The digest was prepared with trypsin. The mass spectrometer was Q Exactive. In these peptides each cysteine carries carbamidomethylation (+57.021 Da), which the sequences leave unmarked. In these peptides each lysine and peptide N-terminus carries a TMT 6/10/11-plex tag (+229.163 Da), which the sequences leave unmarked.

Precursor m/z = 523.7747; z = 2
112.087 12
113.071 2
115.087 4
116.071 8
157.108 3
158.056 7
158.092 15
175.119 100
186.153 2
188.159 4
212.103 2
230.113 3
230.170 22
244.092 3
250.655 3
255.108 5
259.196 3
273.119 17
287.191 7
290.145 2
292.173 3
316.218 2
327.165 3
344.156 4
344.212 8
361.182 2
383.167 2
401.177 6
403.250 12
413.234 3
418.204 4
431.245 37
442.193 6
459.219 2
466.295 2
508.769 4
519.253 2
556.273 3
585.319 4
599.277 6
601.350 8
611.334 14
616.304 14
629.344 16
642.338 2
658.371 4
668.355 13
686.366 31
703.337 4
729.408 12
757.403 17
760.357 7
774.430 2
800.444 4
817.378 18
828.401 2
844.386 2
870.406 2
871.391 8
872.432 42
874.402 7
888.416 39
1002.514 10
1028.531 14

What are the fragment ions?
175.119: y1 +R | 290.145: y2 +D | 361.182: y3 +A | 418.204: y4 +G | 519.253: y5 +T | 616.304: y6 +P | 703.337: y7 +S | 760.357: y8 +G | 287.191: b1 +G | 344.212: b2 +G | 431.245: b3 +S | 629.344: b5 +PT | 686.366: b6 +G | 757.403: b7 +A | 872.432: b8 +D | 157.108: y1-H2O | 158.092: y1-NH3 | 273.119: y2-NH3 | 344.156: y3-NH3 | 401.177: y4-NH3 | 599.277: y6-NH3 | 413.234: b3-H2O | 611.334: b5-H2O | 668.355: b6-H2O | 259.196: a1 | 316.218: a2 | 403.250: a3 | 601.350: a5 | 658.371: a6 | 729.408: a7 | 212.103: int TGA-H2O | 230.113: int TGA | 244.092: int GAD | 327.165: int PTGA | 442.193: int PTGAD | 112.087: R-NH3 immonium | 230.170: whole tag

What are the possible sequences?
GGSPTGADR (99%)

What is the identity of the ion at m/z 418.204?
m/z 418.204 is y4: the last 4 residues (GADR), charge 1+.